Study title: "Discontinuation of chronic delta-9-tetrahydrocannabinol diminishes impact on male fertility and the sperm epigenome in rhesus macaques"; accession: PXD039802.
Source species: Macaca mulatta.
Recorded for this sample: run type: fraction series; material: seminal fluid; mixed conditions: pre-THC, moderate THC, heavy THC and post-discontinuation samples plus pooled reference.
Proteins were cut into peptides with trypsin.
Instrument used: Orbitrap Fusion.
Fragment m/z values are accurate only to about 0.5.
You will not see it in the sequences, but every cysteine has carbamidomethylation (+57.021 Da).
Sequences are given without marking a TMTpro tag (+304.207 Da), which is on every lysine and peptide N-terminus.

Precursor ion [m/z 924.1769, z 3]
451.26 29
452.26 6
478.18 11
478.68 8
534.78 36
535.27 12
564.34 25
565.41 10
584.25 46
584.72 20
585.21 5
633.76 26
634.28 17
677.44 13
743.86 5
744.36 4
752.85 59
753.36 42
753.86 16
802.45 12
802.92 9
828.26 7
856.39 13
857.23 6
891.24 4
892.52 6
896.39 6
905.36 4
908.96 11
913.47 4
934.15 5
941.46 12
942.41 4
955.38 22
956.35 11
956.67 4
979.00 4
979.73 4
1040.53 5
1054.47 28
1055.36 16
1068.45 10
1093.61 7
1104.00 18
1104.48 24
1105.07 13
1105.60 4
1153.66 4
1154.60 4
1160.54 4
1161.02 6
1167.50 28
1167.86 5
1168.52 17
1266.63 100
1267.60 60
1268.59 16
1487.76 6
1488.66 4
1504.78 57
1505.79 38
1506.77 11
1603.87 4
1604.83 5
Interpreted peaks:
b_8 1266.63
b_8 13C 1267.60
y_10(2+) 752.85
y_10 1504.78
b_7(2+) 584.25
y_10 13C 1505.79
b_6(2+) 534.78
y_1 451.26
b_7 1167.50
b_8(2+) 633.76
y_2 564.34
b_16(2+) 1104.48
b_5 955.38
b_4 856.39
y_3 677.44
y_11(2+) 802.45
b_5 13C 956.35
b_5(2+) 478.18
y_13(2+) 908.96
y_2 13C 565.41
b_6 1068.45
y_7 1093.61
b_12(2+) 896.39
b_17(2+) 1161.02
y_5 892.52
y_10-17 1487.76
b_4 13C 857.23
y_1 13C 452.26
y_10-18(2+) 743.86
y_11 13C 1604.83
a_6 1040.53
y_11 1603.87
y_10-17 13C 1488.66
y_17(2+) 1153.66
Best candidate: CDFEVLVVPWQNSSQLLK - high, 99%
Chemical formula: C114[13C]14H202N26[15N]4O35S
Backbone bonds with an ion: 12 of 17
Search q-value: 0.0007
Order not fixed by the main ion series: D2-E4, P9-Q11, S14-Q15